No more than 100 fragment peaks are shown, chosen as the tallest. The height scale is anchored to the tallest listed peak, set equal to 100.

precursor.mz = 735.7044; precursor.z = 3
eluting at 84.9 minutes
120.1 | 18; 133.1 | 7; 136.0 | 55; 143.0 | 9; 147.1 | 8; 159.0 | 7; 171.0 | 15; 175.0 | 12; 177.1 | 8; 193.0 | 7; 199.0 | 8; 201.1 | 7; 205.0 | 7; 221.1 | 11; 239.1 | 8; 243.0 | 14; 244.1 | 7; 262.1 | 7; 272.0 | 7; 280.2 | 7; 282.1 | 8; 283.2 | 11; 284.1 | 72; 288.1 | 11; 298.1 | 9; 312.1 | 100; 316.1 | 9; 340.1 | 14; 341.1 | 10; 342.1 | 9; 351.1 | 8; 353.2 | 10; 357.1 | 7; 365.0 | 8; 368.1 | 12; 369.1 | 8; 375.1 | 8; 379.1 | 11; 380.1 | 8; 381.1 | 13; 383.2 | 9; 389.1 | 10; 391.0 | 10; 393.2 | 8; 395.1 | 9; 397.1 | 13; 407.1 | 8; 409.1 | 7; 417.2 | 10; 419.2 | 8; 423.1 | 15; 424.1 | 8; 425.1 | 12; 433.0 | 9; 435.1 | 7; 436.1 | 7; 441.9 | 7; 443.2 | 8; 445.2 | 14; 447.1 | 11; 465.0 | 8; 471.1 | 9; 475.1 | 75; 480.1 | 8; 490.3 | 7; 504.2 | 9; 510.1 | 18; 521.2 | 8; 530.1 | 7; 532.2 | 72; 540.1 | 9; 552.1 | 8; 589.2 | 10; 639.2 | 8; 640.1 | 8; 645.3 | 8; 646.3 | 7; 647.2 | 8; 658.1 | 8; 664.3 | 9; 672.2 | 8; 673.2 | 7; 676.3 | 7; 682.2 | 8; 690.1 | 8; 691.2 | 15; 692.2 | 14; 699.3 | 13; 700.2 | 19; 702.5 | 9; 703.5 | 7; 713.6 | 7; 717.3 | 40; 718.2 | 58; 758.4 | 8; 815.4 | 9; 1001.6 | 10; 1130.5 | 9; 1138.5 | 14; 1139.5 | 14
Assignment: [+42.0106]-ASSEGDDSLYPIAVLIDELR (90%)
Modified residues: acetylation on the N-terminus; Formula: C96H153N23O36; Error: +3.0 ppm; Backbone bonds with an ion: 9 of 19; Protein match: Phosphatase PP2A regulatory subunit A/Splicing factor 3B subunit 1-like HEAT repeat domain-containing protein (A0A913Y220); Species: Exaiptasia diaphana; Measured neutral mass: 2204.091 Da; Stretches of unproven order: A1-S2, S3-D6, D7-Y10, A13-V14, D17-L19
Marked peaks: y4 (532.2), Imm-Y (136.0), y10 (1138.5), y1 (175.0), y2 or b3 (288.1), b6 (589.2), y3 or b4 (417.2), y5 (645.3), b12^2+ (639.2), y6 (758.4), y9^2+ (521.2), b2 (201.1)

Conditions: The sample is from Exaiptasia diaphana. Conditions of this sample: material: host tissue fraction (symbionts removed). The digesting enzyme was trypsin. These are HCD spectra acquired on Orbitrap Fusion Lumos. Fragments were measured at unit resolution, so match them within 0.5 m/z.